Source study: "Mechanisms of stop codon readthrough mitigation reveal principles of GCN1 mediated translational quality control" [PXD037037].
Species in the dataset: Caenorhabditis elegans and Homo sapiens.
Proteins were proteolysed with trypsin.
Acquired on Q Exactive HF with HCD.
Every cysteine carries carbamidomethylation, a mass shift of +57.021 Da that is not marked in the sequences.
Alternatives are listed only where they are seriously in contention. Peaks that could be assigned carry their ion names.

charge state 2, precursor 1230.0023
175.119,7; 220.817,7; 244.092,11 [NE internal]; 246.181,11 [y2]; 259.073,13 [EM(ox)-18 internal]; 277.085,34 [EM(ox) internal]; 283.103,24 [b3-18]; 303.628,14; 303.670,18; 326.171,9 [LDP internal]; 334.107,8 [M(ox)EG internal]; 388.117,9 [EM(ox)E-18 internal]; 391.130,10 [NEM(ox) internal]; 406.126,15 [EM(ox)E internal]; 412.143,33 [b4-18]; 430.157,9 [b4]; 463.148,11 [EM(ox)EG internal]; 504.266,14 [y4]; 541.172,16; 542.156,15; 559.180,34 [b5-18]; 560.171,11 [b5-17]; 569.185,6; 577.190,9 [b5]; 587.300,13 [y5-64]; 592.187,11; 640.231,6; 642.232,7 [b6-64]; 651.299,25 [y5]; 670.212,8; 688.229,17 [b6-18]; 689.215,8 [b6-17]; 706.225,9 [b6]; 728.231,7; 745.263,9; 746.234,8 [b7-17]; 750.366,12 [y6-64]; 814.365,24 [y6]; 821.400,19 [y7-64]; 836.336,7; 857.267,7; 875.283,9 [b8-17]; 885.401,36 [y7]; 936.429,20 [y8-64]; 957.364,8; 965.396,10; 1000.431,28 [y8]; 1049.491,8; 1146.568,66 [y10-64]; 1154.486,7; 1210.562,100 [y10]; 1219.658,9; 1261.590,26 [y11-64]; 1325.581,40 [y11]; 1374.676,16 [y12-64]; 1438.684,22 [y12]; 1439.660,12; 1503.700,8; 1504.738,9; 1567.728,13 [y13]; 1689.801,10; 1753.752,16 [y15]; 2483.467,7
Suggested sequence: EGNEM(ox)EGEELDPLDAYM(ox)EEVK
Posterior probability: 0.99
Close rivals: none
Elemental formula: C101H155N23O44S2 | Mass error: -5.7 ppm | Bond coverage: 13 of 20 | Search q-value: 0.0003 | Protein's organism: Homo sapiens | Neutral mass: 2457.990 Da | Order not fixed by the main ion series: E1-E4, G7-E8, P12-L13, V20-K21